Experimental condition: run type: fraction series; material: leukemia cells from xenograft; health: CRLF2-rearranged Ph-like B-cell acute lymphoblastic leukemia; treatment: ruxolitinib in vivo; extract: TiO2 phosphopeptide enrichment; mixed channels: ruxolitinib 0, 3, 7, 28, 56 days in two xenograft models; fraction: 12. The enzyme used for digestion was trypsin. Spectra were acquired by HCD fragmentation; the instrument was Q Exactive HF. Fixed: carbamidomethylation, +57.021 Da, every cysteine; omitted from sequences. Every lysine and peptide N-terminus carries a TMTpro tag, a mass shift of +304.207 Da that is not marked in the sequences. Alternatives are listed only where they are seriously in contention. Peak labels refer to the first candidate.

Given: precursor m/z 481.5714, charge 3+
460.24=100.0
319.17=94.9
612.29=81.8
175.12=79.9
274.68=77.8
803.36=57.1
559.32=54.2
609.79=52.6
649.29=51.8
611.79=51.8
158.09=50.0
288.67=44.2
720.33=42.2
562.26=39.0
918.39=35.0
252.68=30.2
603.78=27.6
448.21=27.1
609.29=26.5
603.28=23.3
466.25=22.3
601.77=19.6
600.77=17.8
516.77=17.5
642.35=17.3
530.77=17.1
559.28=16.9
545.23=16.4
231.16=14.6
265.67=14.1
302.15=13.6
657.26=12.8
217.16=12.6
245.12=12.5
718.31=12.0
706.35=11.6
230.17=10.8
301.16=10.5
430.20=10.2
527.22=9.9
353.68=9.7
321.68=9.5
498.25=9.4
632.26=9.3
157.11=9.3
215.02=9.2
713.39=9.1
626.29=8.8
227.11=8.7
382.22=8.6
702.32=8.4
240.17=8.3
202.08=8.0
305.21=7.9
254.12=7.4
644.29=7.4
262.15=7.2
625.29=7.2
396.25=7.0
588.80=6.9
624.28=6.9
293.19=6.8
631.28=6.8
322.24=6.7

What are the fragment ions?
175.12 (y1+ +R), 262.15 (y2+ +S), 319.17 (y3+ +G), 448.21 (y4+ +E), 562.26 (y5+ +N), 649.29 (y6+ +S), 720.33 (y7+ +A), 231.16 (b1++ +R), 288.67 (b2++ +D), 498.25 (b6++), 157.11 (y1-H2O+), 158.09 (y1-NH3+), 245.12 (y2-NH3+), 301.16 (y3-H2O+), 302.15 (y3-NH3+), 430.20 (y4-H2O+), 545.23 (y5-NH3+), 631.28 (y6-H2O+), 632.26 (y6-NH3+), 702.32 (y7-H2O+), 803.36 (y8-CH4SO+), 918.39 (y9-CH4SO+), 559.32 (b2-NH3+), 706.35 (b3-NH3+), 353.68 (b3-NH3++), 460.24 (precursor-CH4SO+++), 202.08 (internal SN), 305.21 (tag ion)

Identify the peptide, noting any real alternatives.
RDM[Oxidation]ASNEGSR (0.99)

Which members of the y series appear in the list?
y1, y2, y3, y4, y5, y6 and y7.

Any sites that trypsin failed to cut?
No cut occurred after R1, so the count is 1.

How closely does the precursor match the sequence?
Calculation gives m/z 481.5708, hence an error of +1.3 ppm.